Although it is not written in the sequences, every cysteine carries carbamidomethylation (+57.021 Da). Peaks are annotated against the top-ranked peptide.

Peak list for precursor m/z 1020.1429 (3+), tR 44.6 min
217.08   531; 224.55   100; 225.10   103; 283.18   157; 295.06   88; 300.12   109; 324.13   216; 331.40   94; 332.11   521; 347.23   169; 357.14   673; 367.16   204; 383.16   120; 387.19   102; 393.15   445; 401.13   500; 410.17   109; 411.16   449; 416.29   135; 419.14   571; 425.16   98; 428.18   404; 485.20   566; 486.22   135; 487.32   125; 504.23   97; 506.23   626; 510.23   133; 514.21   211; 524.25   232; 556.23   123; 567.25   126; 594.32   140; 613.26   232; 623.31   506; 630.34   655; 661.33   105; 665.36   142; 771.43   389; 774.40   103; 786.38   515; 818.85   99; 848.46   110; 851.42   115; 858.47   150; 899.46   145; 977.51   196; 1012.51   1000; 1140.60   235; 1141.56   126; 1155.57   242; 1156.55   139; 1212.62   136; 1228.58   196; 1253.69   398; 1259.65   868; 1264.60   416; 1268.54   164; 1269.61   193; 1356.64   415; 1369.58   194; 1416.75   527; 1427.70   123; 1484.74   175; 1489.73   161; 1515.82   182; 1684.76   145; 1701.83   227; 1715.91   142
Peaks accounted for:
  347.23 y3
  848.46 y7
  977.51 y8
  1259.65 y11
  630.34 y11²⁺
  1489.73 y13
  1701.83 y15
  851.42 y15²⁺
  1156.55 y21²⁺
  1228.58 y23²⁺
  217.08 b2
  332.11 b3
  419.14 b4
  401.13 b4-H2O
  514.21 b5-H2O
  283.18 int(PGK)
  387.19 int(KEE)
Best hit: SEDSIAGSGVEHSTPDTEPGKEESWVSIK (90%)
Modifications: none
Chemical formula: C129H200N34O52
Theoretical neutral mass: 3057.4051 Da
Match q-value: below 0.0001
From protein: A-kinase anchor protein 12 (AKAP12, Q02952)

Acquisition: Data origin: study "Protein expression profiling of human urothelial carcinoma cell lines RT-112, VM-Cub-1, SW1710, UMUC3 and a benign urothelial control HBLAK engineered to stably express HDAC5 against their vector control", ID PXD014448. The specimen is from Homo sapiens. Sample details: strain: SW1710; material: cultured cells; genotype: HDAC5 overexpression (lentiviral); health: urothelial carcinoma; medium: DMEM GlutaMAX with 10% fetal calf serum. Digestion enzyme: trypsin. Instrument = Q Exactive; fragmentation = HCD.